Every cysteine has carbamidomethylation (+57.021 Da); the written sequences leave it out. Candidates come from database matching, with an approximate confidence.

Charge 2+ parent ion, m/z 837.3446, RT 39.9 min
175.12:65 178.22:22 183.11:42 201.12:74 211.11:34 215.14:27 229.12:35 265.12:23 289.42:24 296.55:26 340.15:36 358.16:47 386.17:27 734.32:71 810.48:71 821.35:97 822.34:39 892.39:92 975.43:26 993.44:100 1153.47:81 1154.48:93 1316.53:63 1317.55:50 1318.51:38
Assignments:
175.12 y(1)
734.32 y(6)
821.35 y(7)
892.39 y(8)
993.44 y(9)
1153.47 y(10)
1316.53 y(11)
229.12 b(2)
358.16 b(3)
975.43 y(9)-H2O
211.11 b(2)-H2O
340.15 b(3)-H2O
201.12 a(2)
1154.48 y(10) M+1
What it could be:
1. EVEYCTASGSWNDR, probability 99%
PTMs: only the fixed ones
Chemical formula: C69H100N20O27S
Protein match: Receptor-type tyrosine-protein phosphatase mu (PTPRM, P28827)
Position in protein: 317-330
Observed mass: 1672.675 Da
Order not shown by the fragments: E1-V2, G9-D13

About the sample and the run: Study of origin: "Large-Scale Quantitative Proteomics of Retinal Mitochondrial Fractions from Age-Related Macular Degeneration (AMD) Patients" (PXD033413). Source species: Homo sapiens. Experimental condition: material: retinal pigment epithelium, organelle-enriched fraction; clinical group: no AMD (Minnesota Grading System stage 1). Cleavage enzyme: trypsin. The instrument used was Orbitrap Fusion Lumos.